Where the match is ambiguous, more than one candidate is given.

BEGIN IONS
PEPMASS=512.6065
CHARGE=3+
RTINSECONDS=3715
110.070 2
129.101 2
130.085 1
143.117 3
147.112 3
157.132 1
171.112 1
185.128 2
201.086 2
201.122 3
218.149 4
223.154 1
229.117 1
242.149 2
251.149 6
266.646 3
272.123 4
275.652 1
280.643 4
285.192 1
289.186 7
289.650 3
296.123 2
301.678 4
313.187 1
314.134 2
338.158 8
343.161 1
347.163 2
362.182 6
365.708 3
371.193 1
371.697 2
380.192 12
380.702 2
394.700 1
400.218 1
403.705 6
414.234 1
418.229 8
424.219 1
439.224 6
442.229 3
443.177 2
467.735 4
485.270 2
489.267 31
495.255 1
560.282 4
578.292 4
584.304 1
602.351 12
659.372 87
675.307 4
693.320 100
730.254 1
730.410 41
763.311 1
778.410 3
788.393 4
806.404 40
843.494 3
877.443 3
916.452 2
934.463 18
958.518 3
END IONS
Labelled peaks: 147.112 [y1 +K] | 218.149 [y2 +A] | 289.186 [y3 +A] | 418.229 [y4 +E] | 489.267 [y5 +A] | 602.351 [y6 +L] | 301.678 [y6 2+] | 659.372 [y7 +G] | 730.410 [y8 +A] | 365.708 [y8 2+] | 843.494 [y9 +L] | 958.518 [y10 +D] | 251.149 [b2 +HL] | 380.192 [b3 +E] | 578.292 [b5 +PT] | 289.650 [b5 2+] | 693.320 [b6 +D] | 347.163 [b6 2+] | 806.404 [b7 +L] | 403.705 [b7 2+] | 877.443 [b8 +A] | 439.224 [b8 2+] | 934.463 [b9 +G] | 467.735 [b9 2+] | 129.101 [y1-H2O] | 130.085 [y1-NH3] | 201.122 [y2-NH3] | 400.218 [y4-H2O] | 362.182 [b3-H2O] | 560.282 [b5-H2O] | 280.643 [b5-H2O 2+] | 675.307 [b6-H2O] | 338.158 [b6-H2O 2+] | 788.393 [b7-H2O] | 394.700 [b7-H2O 2+] | 916.452 [b9-H2O] | 223.154 [a2] | 778.410 [a7] | 143.117 [int GL-CO] | 157.132 [int LA-CO] | 171.112 [int GL] | 185.128 [int LA] | 201.086 [int AE] | 229.117 [int DL] | 242.149 [int LAG] | 272.123 [int AEA] | 296.123 [int PTD-H2O] | 313.187 [int AGLA] | 314.134 [int PTD] | 343.161 [int AEAA] | 371.193 [int GLAE] | 443.177 [int EPTD] | 110.070 [H immonium]
Interpretation: HLEPTDLAGLAEAAK (confidence 99%)
PTMs: none | Calculated monoisotopic mass: 1534.7991 Da | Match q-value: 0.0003 | Order not shown by the fragments: H1-L2, P4-T5

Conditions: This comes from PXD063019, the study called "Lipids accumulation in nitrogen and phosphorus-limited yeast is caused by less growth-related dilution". The study covers Yarrowia lipolytica and Rhodotorula toruloides. Sample details: strain: IFO0880; material: cells; method: label-free data-dependent acquisition, Orbitrap Fusion Lumos. Cleaved with trypsin. Fragmentation method: HCD.